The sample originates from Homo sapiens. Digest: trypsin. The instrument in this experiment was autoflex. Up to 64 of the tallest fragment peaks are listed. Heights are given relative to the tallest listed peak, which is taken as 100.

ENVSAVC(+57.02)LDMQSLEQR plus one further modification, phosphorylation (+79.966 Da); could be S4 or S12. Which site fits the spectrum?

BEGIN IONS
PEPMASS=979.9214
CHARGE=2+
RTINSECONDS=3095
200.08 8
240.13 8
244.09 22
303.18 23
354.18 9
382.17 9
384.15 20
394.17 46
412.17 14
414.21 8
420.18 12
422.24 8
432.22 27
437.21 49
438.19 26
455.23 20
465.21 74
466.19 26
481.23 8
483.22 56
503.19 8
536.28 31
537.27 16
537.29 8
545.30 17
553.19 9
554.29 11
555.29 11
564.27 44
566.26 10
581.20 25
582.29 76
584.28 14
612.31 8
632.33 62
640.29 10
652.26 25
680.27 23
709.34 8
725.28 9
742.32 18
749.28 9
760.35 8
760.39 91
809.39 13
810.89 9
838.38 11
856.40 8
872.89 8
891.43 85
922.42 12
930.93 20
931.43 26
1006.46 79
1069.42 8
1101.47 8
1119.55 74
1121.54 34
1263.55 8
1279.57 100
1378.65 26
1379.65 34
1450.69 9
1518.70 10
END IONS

It sits on S4: ENVS(+79.97)AVC(+57.02)LDMQSLEQR. y6+ at 760.39, y7+ at 891.43 and y10+ at 1279.57: consistent with S4, not with S12.

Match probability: 99%
Peak annotations: [(244.09, "b2+"), (303.18, "y2+"), (414.21, "y3-H2O+"), (432.22, "y3+"), (483.22, "b5-H3PO4+"), (545.30, "y4+"), (581.20, "b5+"), (582.29, "b6-H3PO4+"), (632.33, "y5+"), (640.29, "y10++"), (652.26, "a6+"), (680.27, "b6+"), (742.32, "b7-H3PO4+"), (760.39, "y6+"), (809.39, "y14-H3PO4++"), (891.43, "y7+"), (930.93, "p-H3PO4++"), (931.43, "p-H3PO4++ isotope"), (1006.46, "y8+"), (1101.47, "b10-H3PO4+"), (1119.55, "y9+"), (1279.57, "y10+"), (1378.65, "y11+"), (1379.65, "y11+ isotope"), (1518.70, "y13-H3PO4+")]